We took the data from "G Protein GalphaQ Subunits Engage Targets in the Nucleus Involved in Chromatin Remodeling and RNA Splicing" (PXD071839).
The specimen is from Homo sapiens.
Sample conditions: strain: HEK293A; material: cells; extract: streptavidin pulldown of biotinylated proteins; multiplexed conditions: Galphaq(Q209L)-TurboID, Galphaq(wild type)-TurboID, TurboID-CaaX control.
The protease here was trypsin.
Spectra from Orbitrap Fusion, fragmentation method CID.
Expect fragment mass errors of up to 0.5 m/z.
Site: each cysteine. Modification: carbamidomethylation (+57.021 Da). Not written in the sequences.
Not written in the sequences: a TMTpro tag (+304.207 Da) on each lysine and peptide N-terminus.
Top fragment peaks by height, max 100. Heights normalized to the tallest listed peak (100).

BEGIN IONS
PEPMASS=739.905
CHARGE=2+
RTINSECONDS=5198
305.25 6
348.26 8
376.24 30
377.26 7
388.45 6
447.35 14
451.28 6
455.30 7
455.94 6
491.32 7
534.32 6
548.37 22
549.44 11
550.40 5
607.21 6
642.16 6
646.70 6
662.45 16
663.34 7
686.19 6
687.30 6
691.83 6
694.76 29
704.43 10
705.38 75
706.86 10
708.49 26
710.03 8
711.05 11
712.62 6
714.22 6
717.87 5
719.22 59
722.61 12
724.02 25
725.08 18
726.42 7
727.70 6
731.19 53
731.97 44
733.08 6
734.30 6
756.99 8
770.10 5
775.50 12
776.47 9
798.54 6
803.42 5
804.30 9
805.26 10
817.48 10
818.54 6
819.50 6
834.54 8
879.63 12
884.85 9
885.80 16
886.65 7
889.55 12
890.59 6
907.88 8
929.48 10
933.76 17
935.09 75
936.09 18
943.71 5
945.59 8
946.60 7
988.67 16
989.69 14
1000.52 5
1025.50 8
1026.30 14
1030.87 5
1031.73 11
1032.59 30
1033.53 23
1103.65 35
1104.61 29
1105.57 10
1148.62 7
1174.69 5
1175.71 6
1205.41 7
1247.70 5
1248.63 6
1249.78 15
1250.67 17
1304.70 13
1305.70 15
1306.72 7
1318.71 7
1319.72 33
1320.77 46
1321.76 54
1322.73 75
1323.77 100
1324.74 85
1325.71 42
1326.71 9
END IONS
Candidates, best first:
1. AASQINVCGVR (confidence 0.90)
PTMs: only the fixed ones | Theoretical neutral mass: 1477.7996 Da | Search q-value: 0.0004 | From protein: KN motif and ankyrin repeat domain-containing protein 1 (KANK1, Q14678) | Organism: Homo sapiens | Stretches of unproven order: G9-V10
Assignments: {"y4": 491.32, "y6": 704.43, "y7": 817.48, "y8": 945.59, "y9": 1032.59, "y10": 1103.65, "b1": 376.24, "b2": 447.35, "b3": 534.32, "b4": 662.45, "b5": 775.50, "b6": 889.55, "b7": 988.67, "b8": 1148.62, "b10": 1304.70, "y6-NH3": 687.30, "a1": 348.26, "p-H2O++": 731.19, "b1 iso1": 377.26, "b4 iso1": 663.34, "y7 iso1": 818.54, "b6 iso1": 890.59, "y9 iso1": 1033.53, "y10 iso1": 1104.61}